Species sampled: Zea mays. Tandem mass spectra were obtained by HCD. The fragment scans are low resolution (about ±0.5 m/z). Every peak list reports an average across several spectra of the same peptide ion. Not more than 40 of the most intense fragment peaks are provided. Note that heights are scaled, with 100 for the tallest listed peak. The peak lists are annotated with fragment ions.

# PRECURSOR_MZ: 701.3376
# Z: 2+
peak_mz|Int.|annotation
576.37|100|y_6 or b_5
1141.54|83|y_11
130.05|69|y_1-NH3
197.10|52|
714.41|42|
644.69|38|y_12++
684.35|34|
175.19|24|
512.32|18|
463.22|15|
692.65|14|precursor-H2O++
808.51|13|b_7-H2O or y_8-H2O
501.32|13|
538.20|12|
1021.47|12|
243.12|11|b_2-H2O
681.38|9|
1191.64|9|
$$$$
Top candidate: LM(ox)EADIHSGDAVK
Match confidence: 90%
Calculated mass: 1400.6606 Da
Residues the ladder does not order: E3-K13